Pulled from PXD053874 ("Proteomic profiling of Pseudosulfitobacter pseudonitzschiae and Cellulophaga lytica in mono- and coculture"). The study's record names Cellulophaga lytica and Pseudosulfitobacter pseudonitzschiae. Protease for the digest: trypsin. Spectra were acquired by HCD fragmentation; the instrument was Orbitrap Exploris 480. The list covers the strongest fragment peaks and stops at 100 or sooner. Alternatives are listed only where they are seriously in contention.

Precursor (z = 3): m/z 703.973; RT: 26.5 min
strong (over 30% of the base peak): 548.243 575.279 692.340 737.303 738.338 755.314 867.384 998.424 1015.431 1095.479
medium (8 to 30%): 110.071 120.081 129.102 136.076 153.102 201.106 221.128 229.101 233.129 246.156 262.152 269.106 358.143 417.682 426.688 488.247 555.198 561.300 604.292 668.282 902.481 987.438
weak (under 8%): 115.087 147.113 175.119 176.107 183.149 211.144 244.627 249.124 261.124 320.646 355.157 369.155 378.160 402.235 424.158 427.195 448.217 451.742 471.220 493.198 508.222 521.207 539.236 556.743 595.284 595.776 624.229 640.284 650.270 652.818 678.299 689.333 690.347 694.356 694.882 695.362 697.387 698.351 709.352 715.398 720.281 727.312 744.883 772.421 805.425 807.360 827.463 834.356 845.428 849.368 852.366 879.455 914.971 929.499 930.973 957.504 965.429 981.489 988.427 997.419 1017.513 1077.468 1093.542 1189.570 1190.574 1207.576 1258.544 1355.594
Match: MHGNDLSPYPMEYSPESR - confident
Modifications: none
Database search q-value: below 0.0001
From protein: peptidylprolyl isomerase (Celly_0268, F0RH65)
Position in protein: 322-339
Order not shown by the fragments: M1-H2, G3-D5, P15-E16
Explained peaks:
m/z 1095.479: y9
m/z 548.243: y9++
m/z 867.384: y7
m/z 738.338: y6
m/z 737.303: b7-H2O
m/z 1015.431: b9
m/z 755.314: b7
m/z 998.424: y8
m/z 575.279: y5
m/z 488.247: y4
m/z 201.106: internal-PM-CO
m/z 358.143: internal-PME
m/z 233.129: internal-PY-CO
m/z 229.101: internal-PM
m/z 668.282: b6
m/z 426.688: b8++
m/z 136.076: imm Y
m/z 987.438: a9
m/z 262.152: y2
m/z 555.198: b5
m/z 269.106: b2
m/z 110.071: imm H
m/z 417.682: b8-H2O++
m/z 997.419: b9-H2O
m/z 261.124: internal-PY
m/z 556.743: b10++
m/z 1258.544: y10
m/z 175.119: y1
m/z 849.368: y7-H2O
m/z 1355.594: y11
m/z 244.627: y4++
m/z 369.155: b7-H2O++
m/z 539.236: y9-H2O++
m/z 521.207: internal-YPME
m/z 678.299: y11++
m/z 640.284: a6
m/z 471.220: y4-NH3
m/z 378.160: b7++
m/z 508.222: b9++
m/z 1077.468: y9-H2O
m/z 424.158: internal-HGND
m/z 650.270: b6-H2O
m/z 834.356: b8-H2O
m/z 852.366: b8